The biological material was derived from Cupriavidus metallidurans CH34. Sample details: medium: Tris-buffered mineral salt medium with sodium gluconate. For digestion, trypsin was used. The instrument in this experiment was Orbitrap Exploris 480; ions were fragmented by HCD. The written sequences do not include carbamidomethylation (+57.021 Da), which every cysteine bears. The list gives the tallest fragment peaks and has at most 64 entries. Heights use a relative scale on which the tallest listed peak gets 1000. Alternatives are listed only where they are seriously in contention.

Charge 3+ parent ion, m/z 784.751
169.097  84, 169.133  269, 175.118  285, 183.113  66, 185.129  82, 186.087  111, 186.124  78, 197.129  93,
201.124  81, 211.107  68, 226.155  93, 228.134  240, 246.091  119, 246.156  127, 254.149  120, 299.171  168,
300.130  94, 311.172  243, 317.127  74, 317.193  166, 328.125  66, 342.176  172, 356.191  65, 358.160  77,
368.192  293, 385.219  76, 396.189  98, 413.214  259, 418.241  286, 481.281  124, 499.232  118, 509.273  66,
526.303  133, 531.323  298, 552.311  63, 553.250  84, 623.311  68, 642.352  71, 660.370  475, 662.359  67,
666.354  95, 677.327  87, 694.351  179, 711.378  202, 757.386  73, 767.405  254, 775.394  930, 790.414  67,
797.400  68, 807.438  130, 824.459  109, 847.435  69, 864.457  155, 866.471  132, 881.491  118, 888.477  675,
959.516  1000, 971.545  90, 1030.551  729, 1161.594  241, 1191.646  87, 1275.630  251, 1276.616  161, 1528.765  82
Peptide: LNNAINALGPVNMAALDELTAAR
Certainty: 0.99
Could also be: nothing close
Explained intensity: 83%
Bonds covered: 19 of 22
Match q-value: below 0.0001
Source protein: Chromosome partition protein Smc (smc, Q1LNG7)
Neutral mass: 2351.231 Da
Residues the ladder does not order: L1-N2, N6-A7, P10-V11
Explained peaks: y_9 959.516 | y_7 775.394 | y_10 1030.551 | y_8 888.477 | y_6 660.370 | y_5 531.323 | int GPVN 368.192 | y_4 418.241 | y_1 175.118 | int PV-28 169.133 | b_4 413.214 | y_12 1275.630 | int PVN 311.172 | y_11 1161.594 | b_2 228.134 | b_7 711.378 | b_7-17 694.351 | b_3 342.176 | int NAI 299.171 | y_3 317.193 | b_9-17 864.457 | b_5 526.303 | b_8-17 807.438 | y_2 246.156 | int GPV 254.149 | int NM 246.091 | b_9 881.491 | int NA 186.087 | b_8 824.459 | b_4-17 396.189 | int NNA 300.130 | int PV 197.129 | b_12 1191.646 | int AI 185.129 | y_15 1528.765 | int LDE 358.160 | a_4 385.219 | int NMA 317.127 | y_7-18 757.386 | y_6-18 642.352 | b_2-17 211.107 | b_6-17 623.311 | b_5-17 509.273 | int NALG 356.191